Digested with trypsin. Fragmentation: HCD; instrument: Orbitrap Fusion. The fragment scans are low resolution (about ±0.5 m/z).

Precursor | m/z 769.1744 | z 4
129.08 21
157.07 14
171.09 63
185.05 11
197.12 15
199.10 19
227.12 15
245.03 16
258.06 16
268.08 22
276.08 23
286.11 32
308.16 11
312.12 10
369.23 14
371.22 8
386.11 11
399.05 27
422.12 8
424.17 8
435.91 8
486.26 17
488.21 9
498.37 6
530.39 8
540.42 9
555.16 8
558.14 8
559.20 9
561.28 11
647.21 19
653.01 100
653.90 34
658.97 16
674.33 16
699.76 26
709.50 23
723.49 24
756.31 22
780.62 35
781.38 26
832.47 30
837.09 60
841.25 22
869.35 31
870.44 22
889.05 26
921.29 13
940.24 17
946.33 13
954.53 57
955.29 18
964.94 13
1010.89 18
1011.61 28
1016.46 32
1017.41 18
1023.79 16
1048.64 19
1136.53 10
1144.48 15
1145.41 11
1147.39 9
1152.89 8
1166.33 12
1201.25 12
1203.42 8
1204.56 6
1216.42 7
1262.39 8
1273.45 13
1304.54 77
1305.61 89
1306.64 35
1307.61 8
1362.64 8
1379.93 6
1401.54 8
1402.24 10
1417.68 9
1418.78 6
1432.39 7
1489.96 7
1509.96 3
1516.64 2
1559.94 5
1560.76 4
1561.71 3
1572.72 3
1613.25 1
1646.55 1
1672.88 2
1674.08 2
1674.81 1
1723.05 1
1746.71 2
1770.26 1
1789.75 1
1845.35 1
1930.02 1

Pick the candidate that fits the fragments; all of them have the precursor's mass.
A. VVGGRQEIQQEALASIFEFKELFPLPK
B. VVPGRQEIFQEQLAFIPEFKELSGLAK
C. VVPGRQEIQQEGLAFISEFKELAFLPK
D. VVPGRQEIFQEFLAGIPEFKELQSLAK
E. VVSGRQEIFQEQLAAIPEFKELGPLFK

E, peptide VVSGRQEIFQEQLAAIPEFKELGPLFK.

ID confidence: 99%
Interpreted peaks: 561.28 y5 | 674.33 y6 +L | 1304.54 y11 | 653.01 y11²⁺ | 1417.68 y12 +I | 709.50 y12²⁺ | 1559.94 y14 +AA | 780.62 y14²⁺ | 1672.88 y15 +L | 837.09 y15²⁺ | 1930.02 y17 +EQ | 199.10 b2 +VV | 286.11 b3 +S | 756.31 b7 | 869.35 b8 +I | 1016.46 b9 +F | 1144.48 b10 +Q | 1273.45 b11 +E | 1401.54 b12 +Q | 1136.53 b20²⁺ | 129.08 y1-H2O | 276.08 y2-H2O | 486.26 y4-H2O | 268.08 b3-H2O | 171.09 a2 | 258.06 a3 | 870.44 b8 13C | 1017.41 b9 13C | 1145.41 b10 13C | 1418.78 y12 13C | 1560.76 y14 13C